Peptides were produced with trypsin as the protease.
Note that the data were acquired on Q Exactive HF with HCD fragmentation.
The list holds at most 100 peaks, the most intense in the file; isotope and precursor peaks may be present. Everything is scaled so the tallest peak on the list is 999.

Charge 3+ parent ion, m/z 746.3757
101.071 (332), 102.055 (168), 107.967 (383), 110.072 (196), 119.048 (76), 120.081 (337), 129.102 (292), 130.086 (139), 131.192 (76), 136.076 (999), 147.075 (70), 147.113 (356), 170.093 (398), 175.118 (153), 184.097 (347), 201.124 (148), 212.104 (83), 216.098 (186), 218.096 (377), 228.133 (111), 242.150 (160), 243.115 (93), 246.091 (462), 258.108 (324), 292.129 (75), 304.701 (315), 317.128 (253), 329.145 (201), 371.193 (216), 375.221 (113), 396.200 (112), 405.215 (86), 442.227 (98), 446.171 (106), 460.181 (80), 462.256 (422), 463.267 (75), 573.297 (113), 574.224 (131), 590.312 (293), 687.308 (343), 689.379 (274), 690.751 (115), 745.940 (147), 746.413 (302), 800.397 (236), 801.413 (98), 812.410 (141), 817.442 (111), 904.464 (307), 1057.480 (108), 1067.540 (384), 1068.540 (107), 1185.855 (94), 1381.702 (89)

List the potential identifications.
1. NMAEQIIQEIYSQVQSK[+100.0160]K [confident]

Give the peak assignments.
m/z 147.113: y1
m/z 375.221: y2
m/z 462.256: y3
m/z 590.312: y4
m/z 689.379: y5
m/z 817.442: y6
m/z 904.464: y7
m/z 1067.540: y8
m/z 246.091: b2
m/z 317.128: b3
m/z 446.171: b4
m/z 574.224: b5
m/z 687.308: b6
m/z 800.397: b7
m/z 1057.480: b9
m/z 129.102: y1-18
m/z 130.086: y1-17
m/z 573.297: y4-17
m/z 218.096: a2
m/z 216.098: internal SQ
m/z 228.133: internal QV
m/z 242.150: internal QI
m/z 258.108: internal EQ
m/z 329.145: internal AEQ
m/z 371.193: internal EQI
m/z 442.227: internal AEQI
m/z 101.071: imm Q
m/z 102.055: imm E
m/z 136.076: imm Y
m/z 1068.540: y8+i

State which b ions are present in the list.
b2, b3, b4, b5, b6, b7 and b9.